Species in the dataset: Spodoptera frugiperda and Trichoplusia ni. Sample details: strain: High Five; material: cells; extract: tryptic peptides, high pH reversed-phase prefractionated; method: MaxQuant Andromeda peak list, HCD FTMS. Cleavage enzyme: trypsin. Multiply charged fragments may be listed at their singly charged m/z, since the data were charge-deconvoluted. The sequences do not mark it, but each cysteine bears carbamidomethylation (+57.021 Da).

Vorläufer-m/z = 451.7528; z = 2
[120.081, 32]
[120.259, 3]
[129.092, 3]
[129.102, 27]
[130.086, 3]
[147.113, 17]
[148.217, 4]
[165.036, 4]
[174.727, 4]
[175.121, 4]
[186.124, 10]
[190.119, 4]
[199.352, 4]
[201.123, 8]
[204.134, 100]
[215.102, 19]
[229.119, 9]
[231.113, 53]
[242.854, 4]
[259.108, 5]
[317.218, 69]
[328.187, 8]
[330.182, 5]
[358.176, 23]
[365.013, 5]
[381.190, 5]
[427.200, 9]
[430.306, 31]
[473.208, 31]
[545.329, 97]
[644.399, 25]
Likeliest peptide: (pyro)-EFVDLLGK (prob. 75%)
What each peak is:
147.113 y1
204.134 y2
317.218 y3
430.306 y4
545.329 y5
644.399 y6
259.108 b2
358.176 b3
473.208 b4
129.102 y1-H2O
130.086 y1-NH3
186.124 y2-H2O
231.113 a2
330.182 a3
201.123 int(DL-CO)
215.102 int(VD)
229.119 int(DL)
328.187 int(VDL)
120.081 immonium F